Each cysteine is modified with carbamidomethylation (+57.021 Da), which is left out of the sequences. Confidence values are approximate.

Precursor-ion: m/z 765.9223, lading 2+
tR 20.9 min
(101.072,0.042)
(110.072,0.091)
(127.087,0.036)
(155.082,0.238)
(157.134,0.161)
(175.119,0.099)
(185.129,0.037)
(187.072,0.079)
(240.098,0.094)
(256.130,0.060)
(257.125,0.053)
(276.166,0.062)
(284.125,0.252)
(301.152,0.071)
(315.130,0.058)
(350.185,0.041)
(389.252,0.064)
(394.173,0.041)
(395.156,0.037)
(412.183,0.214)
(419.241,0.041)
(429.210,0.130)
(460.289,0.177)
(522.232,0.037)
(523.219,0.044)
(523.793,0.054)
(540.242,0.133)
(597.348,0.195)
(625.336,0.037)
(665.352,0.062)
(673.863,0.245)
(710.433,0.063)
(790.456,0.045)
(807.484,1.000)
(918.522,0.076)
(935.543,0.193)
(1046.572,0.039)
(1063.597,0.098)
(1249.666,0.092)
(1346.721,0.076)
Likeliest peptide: ALPGEQQPLHALTR, very high, 99%
Theoretical neutral mass: 1529.8314 Da; Explained intensity: 88%; Neutral mass: 1529.830 Da
Assignments: 807.484 (y(7)) | 284.125 (internal-PGE) | 673.863 (y(12)++) | 155.082 (internal-PG) | 412.183 (internal-PGEQ) | 597.348 (y(5)) | 935.543 (y(8)) | 460.289 (y(4)) | 157.134 (a(2)) | 540.242 (internal-PGEQQ) | 175.119 (y(1)) | 1063.597 (y(9)) | 1249.666 (y(11)) | 110.072 (H immonium) | 187.072 (internal-GE) | 918.522 (y(8)-NH3) | 1346.721 (y(12)) | 389.252 (y(3)) | 710.433 (y(6)) | 276.166 (y(2)) | 665.352 (y(12)-NH3++) | 315.130 (internal-GEQ) | 523.793 (y(9)-NH3++) | 257.125 (internal-QQ) | 790.456 (y(7)-NH3) | 101.072 (Q immonium) | 419.241 (internal-PLHA) | 1046.572 (y(9)-NH3) | 625.336 (y(11)++) | 185.129 (b(2)) | 127.087 (internal-PG-CO)

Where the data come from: Sample species: Homo sapiens. The sample was digested using trypsin. Mass spectrometer: Q Exactive. Fragmentation method: HCD.